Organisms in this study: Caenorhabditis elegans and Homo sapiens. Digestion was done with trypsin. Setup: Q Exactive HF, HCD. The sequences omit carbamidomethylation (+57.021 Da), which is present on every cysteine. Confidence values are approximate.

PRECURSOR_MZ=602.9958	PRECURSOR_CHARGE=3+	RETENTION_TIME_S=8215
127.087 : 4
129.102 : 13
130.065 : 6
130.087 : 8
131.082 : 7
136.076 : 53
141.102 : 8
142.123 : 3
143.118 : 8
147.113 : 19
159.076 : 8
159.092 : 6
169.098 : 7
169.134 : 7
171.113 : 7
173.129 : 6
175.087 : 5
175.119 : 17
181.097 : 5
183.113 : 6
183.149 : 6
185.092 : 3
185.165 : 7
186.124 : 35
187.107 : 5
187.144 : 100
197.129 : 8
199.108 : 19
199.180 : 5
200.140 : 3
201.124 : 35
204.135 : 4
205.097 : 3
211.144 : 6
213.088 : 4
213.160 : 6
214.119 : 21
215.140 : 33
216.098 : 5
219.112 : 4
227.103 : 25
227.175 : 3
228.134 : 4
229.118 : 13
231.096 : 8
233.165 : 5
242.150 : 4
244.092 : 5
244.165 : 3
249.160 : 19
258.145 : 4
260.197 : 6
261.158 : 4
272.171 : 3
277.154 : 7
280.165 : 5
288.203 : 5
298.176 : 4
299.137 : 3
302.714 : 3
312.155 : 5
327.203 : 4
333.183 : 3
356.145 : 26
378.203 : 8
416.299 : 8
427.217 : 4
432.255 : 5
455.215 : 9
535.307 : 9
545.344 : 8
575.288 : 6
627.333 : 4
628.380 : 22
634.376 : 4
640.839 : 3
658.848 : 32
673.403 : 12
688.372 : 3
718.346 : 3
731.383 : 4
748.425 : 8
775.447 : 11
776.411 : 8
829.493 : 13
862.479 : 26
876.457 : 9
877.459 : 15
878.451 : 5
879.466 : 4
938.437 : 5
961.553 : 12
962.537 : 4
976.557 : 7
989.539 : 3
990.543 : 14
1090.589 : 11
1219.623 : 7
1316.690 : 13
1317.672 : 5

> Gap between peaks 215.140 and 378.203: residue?
Here the gap is 163.063, a match for tyrosine (Y) with its residue mass of 163.063.

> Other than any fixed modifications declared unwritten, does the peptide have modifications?
No modification to report.

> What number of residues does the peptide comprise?
15 residues.

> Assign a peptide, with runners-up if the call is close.
TLYLPEEVSFPDRLK
Confidence in the match: 99%

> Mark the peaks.
129.102: y1-H2O
130.087: y1-NH3
136.076: Y immonium
147.113: y1
187.144: a2
197.129: b2-H2O
200.140: y3-NH3²⁺
215.140: b2
260.197: y2
356.145: PEE internal
378.203: b3
416.299: y3
455.215: PEEV internal
628.380: y5
658.848: y11²⁺
775.447: y6
862.479: y7
961.553: y8
1090.589: y9
1219.623: y10
1316.690: y11

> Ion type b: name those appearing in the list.
b2 and b3.

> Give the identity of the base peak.
At m/z 187.144 the ion is a2, which denotes the first 2 residues (TL), charge 1+, minus CO.

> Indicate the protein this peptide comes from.
Mitochondrial proton/calcium exchanger protein (letm-1, Q9XVM0, Caenorhabditis elegans), residues 361 to 375.

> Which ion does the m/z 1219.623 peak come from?
The ion observed at m/z 1219.623 is y10. It represents the last 10 residues (EEVSFPDRLK), charge 1+.